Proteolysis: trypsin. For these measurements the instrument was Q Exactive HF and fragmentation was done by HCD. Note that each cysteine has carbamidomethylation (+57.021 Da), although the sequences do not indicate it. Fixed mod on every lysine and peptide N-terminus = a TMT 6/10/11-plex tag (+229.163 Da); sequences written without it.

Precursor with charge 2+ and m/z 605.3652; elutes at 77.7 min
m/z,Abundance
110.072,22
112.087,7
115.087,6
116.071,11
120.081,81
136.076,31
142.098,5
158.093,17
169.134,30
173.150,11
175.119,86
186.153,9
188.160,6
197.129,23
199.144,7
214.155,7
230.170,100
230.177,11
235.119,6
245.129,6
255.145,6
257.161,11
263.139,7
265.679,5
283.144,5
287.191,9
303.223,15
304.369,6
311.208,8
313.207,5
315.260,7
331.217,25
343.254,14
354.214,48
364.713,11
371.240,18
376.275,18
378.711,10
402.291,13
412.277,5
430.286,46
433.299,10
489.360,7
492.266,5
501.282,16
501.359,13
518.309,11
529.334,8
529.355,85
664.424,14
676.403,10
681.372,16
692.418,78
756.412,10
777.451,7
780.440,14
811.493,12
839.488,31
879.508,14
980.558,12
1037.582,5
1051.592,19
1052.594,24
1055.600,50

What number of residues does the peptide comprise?
It has 8 residues.

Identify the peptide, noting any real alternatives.
TVVYFPVR
ID confidence: secure
Alternative assignments: none close

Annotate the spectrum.
| m/z | ion |
|---|---|
| 112.09 | immonium R-NH3 |
| 120.08 | immonium F |
| 136.08 | immonium Y |
| 158.09 | y1-NH3+ |
| 169.13 | int PV-CO |
| 175.12 | y1+ |
| 197.13 | int PV |
| 199.14 | int VV |
| 230.17 | tag ion |
| 245.13 | int FP |
| 257.16 | y2-NH3+ |
| 263.14 | int VY |
| 303.22 | a1+ |
| 331.22 | b1+ |
| 354.21 | y3-NH3+ |
| 371.24 | y3+ |
| 402.29 | a2+ |
| 412.28 | b2-H2O+ |
| 430.29 | b2+ |
| 501.28 | y4-NH3+ |
| 501.36 | a3+ |
| 518.31 | y4+ |
| 529.36 | b3+ |
| 664.42 | a4+ |
| 681.37 | y5+ |
| 692.42 | b4+ |
| 780.44 | y6+ |
| 811.49 | a5+ |
| 839.49 | b5+ |
| 879.51 | y7+ |